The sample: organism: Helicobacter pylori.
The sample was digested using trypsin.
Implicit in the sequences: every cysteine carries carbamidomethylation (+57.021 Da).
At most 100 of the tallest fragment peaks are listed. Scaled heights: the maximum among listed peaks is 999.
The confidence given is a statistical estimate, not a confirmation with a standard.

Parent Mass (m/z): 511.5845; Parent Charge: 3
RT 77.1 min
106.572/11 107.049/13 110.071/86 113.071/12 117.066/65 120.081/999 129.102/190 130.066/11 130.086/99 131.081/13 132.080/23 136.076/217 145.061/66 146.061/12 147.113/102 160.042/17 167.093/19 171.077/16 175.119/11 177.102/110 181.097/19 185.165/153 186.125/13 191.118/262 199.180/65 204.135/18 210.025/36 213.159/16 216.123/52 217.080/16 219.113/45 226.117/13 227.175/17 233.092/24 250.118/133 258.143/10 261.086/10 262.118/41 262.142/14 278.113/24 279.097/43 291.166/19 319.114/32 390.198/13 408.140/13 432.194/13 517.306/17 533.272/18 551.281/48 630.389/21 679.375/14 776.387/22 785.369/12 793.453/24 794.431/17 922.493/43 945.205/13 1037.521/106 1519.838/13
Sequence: AFNYDEYLRVDK, probability 99%
Modified residues: none
Monoisotopic mass: 1531.7307 Da
Backbone bonds with an ion: 8 of 11
Measured neutral mass: 1531.732 Da
Order not shown by the fragments: A1-F2, N3-Y4, R9-V10
What each peak is: {"120.081": "Imm-F", "191.118": "a2", "136.076": "Imm-Y", "129.102": "y1-H2O", "250.118": "int. NY-CO", "1037.521": "y8", "147.113": "y1", "130.086": "y1-NH3", "219.113": "b2", "922.493": "y7", "279.097": "int. YD", "262.118": "int. FN", "278.113": "int. NY", "793.453": "y6", "630.389": "y5", "517.306": "y4", "262.142": "y2", "408.140": "int. YDE"}